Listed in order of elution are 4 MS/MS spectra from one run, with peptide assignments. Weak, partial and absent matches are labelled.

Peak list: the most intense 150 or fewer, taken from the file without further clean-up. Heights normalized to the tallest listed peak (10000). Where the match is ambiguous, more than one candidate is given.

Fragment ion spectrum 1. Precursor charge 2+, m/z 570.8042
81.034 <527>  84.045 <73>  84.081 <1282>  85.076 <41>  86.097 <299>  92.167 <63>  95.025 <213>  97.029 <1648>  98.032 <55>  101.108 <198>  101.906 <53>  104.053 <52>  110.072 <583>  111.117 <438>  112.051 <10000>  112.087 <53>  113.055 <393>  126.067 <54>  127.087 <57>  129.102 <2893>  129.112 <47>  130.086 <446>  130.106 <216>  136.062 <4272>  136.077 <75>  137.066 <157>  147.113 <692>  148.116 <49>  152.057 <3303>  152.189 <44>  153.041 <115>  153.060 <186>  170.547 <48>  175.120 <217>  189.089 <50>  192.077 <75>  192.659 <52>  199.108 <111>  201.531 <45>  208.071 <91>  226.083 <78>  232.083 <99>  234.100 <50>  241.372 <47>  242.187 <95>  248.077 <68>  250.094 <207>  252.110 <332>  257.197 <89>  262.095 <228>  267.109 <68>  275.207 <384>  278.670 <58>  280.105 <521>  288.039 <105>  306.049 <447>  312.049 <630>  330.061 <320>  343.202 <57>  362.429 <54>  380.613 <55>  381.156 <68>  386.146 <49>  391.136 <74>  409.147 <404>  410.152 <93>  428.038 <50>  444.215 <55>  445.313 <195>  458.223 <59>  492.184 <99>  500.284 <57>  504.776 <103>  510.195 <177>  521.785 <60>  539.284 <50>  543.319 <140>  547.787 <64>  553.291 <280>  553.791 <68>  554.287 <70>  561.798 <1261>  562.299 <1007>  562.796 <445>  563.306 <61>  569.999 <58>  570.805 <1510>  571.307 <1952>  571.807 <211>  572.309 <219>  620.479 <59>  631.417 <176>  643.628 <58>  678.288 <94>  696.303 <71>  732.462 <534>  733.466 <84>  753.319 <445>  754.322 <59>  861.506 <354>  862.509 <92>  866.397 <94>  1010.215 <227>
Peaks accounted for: y1 at 147.113; y2 at 275.207; y4 at 445.313; y6 at 631.417; y7 at 732.462; y8 at 861.506; b2 at 280.105; b3 at 409.147; b4 at 510.195; b7 at 753.319; b8 at 866.397; y1-H2O at 129.102; y1-NH3 at 130.086; y2-H2O at 257.197; b2-H2O at 262.095; b3-H2O at 391.136; b4-H2O at 492.184; b6-H2O at 678.288; a2 at 252.110; a3 at 381.156; precursor-H2O²⁺ at 561.798; precursor²⁺ at 570.805; Imm-E-H2O at 84.045; Imm-K-NH3 at 84.081; Imm-L/I at 86.097; Imm-K at 101.108; Imm-H at 110.072; y1-H2O iso1 at 130.106; y1 iso1 at 148.116; b3 iso1 at 410.152; precursor-H2O²⁺ iso1 at 562.299; precursor-H2O²⁺ iso2 at 562.796; precursor²⁺ iso1 at 571.307; precursor²⁺ iso2 at 571.807; precursor²⁺ iso3 at 572.309; y7 iso1 at 733.466; b7 iso1 at 754.322; y8 iso1 at 862.509
Top candidate: [Formyl]-NHETSVGLKK
Match confidence: fairly high
Molecular formula: C48H81N15O17; Precursor error: +0.3 ppm; Intensity explained: 40%; Protein match: Large ribosomal subunit protein bL25 (rplY, B8GZU9)

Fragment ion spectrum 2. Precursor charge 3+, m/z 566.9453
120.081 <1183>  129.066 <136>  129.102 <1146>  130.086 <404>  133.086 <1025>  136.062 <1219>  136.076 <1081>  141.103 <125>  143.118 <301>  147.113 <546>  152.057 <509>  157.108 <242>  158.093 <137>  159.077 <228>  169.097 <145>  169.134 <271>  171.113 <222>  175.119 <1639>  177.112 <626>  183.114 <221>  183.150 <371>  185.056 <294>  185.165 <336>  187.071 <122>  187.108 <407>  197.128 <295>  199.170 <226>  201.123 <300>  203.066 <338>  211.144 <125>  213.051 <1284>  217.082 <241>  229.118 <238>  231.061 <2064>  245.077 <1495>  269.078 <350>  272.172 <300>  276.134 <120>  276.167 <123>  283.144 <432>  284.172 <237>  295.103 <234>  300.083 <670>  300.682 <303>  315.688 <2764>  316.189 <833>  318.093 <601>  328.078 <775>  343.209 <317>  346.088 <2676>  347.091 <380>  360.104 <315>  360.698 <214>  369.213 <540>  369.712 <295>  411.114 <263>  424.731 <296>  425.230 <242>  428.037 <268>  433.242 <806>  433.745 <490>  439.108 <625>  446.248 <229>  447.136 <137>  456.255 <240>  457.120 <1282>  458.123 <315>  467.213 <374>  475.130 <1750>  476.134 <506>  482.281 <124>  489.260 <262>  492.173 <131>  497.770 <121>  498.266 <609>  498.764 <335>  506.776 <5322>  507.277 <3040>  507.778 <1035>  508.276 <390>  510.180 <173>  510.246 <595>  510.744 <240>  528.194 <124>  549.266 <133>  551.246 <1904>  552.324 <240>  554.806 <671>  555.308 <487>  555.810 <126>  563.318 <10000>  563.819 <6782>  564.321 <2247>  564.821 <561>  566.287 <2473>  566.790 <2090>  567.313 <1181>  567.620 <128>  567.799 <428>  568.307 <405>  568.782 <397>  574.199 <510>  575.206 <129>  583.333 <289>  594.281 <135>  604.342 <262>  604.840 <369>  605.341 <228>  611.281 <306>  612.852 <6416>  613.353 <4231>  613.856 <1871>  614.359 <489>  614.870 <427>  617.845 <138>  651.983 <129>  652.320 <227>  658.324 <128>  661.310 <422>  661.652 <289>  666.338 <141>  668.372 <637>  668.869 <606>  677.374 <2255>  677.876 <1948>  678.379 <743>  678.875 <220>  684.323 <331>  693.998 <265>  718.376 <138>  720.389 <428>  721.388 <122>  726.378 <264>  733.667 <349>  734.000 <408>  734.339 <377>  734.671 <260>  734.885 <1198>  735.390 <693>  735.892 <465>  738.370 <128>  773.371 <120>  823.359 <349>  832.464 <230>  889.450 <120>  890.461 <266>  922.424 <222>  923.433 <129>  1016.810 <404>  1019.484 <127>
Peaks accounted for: y1 at 175.119; y2 at 272.172; y3 at 343.209; y5²⁺ at 300.682; y6²⁺ at 369.213; y7²⁺ at 433.242; y8²⁺ at 506.776; y9²⁺ at 563.318; y10²⁺ at 612.852; y11²⁺ at 677.374; y12²⁺ at 734.885; b2 at 231.061; b3 at 346.088; b4 at 475.130; b5 at 574.199; y1-H2O at 157.108; y1-NH3 at 158.093; y4-NH3 at 482.281; y5-NH3 at 583.333; y6-NH3 at 720.389; y6-NH3²⁺ at 360.698; y7-NH3²⁺ at 424.731; y8-H2O²⁺ at 497.770; y8-NH3²⁺ at 498.266; y9-NH3²⁺ at 554.806; y10-NH3²⁺ at 604.342; y11-H2O²⁺ at 668.372; y12-NH3²⁺ at 726.378; b2-H2O at 213.051; b3-H2O at 328.078; b4-H2O at 457.120; a2 at 203.066; a3 at 318.093; a4 at 447.136; int. AP-CO at 141.103; int. AP at 169.097; int. EV-CO at 201.123; int. DE-CO at 217.082; int. EV at 229.118; int. DE at 245.077; int. FQ at 276.134; int. DDE at 360.104; Imm-F at 120.081; b3 iso1 at 347.091; y6²⁺ iso1 at 369.712; y7-NH3²⁺ iso1 at 425.230; y7²⁺ iso1 at 433.745; b4-H2O iso1 at 458.123; b4 iso1 at 476.134; y8-NH3²⁺ iso1 at 498.764; y8²⁺ iso1 at 507.277; y8²⁺ iso2 at 507.778; y8²⁺ iso3 at 508.276; y9-NH3²⁺ iso1 at 555.308; y9-NH3²⁺ iso2 at 555.810; y9²⁺ iso1 at 563.819; y9²⁺ iso2 at 564.321; y9²⁺ iso3 at 564.821; b5 iso1 at 575.206; y10-NH3²⁺ iso1 at 604.840; y10-NH3²⁺ iso2 at 605.341; y10²⁺ iso1 at 613.353; y10²⁺ iso2 at 613.856; y10²⁺ iso3 at 614.359; y11-H2O²⁺ iso1 at 668.869; y11²⁺ iso1 at 677.876; y11²⁺ iso2 at 678.379; y11²⁺ iso3 at 678.875; y6-NH3 iso1 at 721.388; y12²⁺ iso1 at 735.390; y12²⁺ iso2 at 735.892
Top candidate: [Formyl]-SDDEVIFQHTRAPR
Match confidence: fairly high
Molecular formula: C72H111N23O25; Precursor error: +1.1 ppm; Intensity explained: 69%; Protein match: Glutamate--tRNA ligase (gltX, Q9A721)

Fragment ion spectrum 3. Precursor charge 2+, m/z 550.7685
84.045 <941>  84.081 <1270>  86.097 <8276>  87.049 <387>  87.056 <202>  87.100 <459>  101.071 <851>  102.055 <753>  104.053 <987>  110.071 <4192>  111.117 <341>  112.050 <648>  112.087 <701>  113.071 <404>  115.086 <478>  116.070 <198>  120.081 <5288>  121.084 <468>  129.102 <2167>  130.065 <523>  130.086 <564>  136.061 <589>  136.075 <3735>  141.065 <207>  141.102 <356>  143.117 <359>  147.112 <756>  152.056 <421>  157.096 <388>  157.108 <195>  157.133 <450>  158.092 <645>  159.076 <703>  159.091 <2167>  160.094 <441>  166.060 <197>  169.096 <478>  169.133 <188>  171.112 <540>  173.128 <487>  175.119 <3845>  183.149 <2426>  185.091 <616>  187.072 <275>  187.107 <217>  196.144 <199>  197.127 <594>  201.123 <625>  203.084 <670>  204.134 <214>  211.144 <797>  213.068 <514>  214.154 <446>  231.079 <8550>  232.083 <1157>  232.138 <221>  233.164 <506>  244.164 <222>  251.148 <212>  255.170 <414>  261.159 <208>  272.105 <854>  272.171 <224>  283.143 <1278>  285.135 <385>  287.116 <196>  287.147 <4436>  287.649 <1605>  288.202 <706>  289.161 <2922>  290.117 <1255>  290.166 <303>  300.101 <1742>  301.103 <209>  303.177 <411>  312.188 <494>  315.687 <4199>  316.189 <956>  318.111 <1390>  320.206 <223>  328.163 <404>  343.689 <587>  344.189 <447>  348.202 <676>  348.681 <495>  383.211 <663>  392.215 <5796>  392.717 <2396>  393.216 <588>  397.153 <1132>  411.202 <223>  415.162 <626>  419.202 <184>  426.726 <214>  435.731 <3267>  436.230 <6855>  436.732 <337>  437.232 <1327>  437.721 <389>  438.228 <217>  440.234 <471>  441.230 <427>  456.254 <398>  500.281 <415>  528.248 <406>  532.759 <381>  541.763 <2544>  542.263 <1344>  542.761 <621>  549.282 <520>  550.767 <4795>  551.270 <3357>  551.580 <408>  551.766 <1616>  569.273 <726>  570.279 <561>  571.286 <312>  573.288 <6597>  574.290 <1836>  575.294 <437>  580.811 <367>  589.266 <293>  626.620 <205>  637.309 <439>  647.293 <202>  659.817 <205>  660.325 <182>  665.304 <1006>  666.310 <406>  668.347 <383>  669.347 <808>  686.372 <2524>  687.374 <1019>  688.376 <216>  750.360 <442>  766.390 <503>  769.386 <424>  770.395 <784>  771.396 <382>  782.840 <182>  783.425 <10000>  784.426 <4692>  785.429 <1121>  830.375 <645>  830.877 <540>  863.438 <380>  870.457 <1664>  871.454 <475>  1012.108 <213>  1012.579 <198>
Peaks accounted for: y1 at 175.119; y2 at 232.138; y3 at 289.161; y4 at 436.230; y5 at 573.288; y5²⁺ at 287.147; y6 at 686.372; y6²⁺ at 343.689; y7 at 783.425; y7²⁺ at 392.215; y8 at 870.457; y8²⁺ at 435.731; b2 at 231.079; b3 at 318.111; b4 at 415.162; b5 at 528.248; b6 at 665.304; y1-H2O at 157.108; y1-NH3 at 158.092; y4-NH3 at 419.202; y6-NH3 at 669.347; y7-NH3 at 766.390; y8-H2O²⁺ at 426.726; b2-H2O at 213.068; b3-H2O at 300.101; b4-H2O at 397.153; b6-H2O at 647.293; a2 at 203.084; a3 at 290.117; a6 at 637.309; precursor-H2O²⁺ at 541.763; precursor²⁺ at 550.767; int. AS-H2O at 141.065; int. SP-CO at 157.096; int. AS at 159.076; int. PL-CO at 183.149; int. SP at 185.091; int. PL at 211.144; int. LH at 251.148; int. HF at 285.135; int. PLH at 348.202; Imm-L/I at 86.097; Imm-M at 104.053; Imm-H at 110.071; Imm-R-NH3 at 112.087; Imm-F at 120.081; Imm-L/I iso1 at 87.100; Imm-F iso1 at 121.084; b2 iso1 at 232.083; y5²⁺ iso1 at 287.649; y3 iso1 at 290.166; b3-H2O iso1 at 301.103; y6²⁺ iso1 at 344.189; y7²⁺ iso1 at 392.717; y7²⁺ iso2 at 393.216; y4 iso1 at 437.232; precursor-H2O²⁺ iso1 at 542.263; precursor-H2O²⁺ iso2 at 542.761; precursor²⁺ iso1 at 551.270; y5 iso1 at 574.290; y5 iso2 at 575.294; b6 iso1 at 666.310; y6 iso1 at 687.374; y6 iso2 at 688.376; y7 iso1 at 784.426; y7 iso2 at 785.429; y8 iso1 at 871.454
Top candidate: [Formyl]-MASPLHFGGR
Match confidence: fairly high
Molecular formula: C48H73N15O13S; Precursor error: -0.8 ppm; Intensity explained: 72%; Protein match: Glucose / sorbosone dehydrogenase (CCNA_01575, A0A0H3C7S1)

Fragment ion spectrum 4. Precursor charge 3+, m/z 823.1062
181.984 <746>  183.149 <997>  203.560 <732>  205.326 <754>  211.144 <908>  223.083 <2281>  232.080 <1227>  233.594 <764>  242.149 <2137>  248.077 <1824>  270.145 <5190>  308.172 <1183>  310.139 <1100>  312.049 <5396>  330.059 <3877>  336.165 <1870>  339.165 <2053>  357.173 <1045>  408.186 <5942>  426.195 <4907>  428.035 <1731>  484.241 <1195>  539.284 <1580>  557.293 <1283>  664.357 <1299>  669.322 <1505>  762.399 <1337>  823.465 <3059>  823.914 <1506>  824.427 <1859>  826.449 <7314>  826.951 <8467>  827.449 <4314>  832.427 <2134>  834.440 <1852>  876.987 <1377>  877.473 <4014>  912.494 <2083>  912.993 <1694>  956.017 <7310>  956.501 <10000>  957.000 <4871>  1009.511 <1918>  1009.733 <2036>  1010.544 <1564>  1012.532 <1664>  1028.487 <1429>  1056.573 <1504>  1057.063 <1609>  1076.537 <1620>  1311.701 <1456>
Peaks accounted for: y12²⁺ at 664.357; y16²⁺ at 826.449; y17²⁺ at 876.987; y18²⁺ at 912.494; y19²⁺ at 956.017; b2 at 270.145; b3 at 357.173; b5 at 557.293; b10 at 1012.532; b3-H2O at 339.165; b4-H2O at 426.195; b5-H2O at 539.284; a2 at 242.149; y16²⁺ iso1 at 826.951; y16²⁺ iso2 at 827.449; y18²⁺ iso1 at 912.993
Top candidate: [Formyl]-QLSSLSATPVGASMVHDLVAATRK
Match confidence: low

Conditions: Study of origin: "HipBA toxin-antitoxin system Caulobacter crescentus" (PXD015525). The sample comes from Caulobacter vibrioides NA1000. The study examines three hipBA toxin-antitoxin modules in Caulobacter crescentus and their role in antibiotic persistence and phosphorylation of aminoacyl-tRNA synthetases. These runs are an initial phosphoproteome of unstressed wild-type NA1000 in exponential growth, analysed as strong cation exchange fractions enriched for phosphopeptides. Cells lysed by pressure disruption, TCA/acetone protein precipitation, Lys-C/trypsin digestion, SCX fractionation, Fe-IMAC phosphopeptide enrichment; nano-LC C18 reversed phase, Q Exactive data-dependent MS/MS, positive mode. Sample details: strain: NA1000; material: cells; genotype: wild type; time: exponential phase; medium: PYE; extract: SCX fraction, IMAC phosphopeptide enrichment. Proteolysis: trypsin. Data were collected with HCD fragmentation on Q Exactive.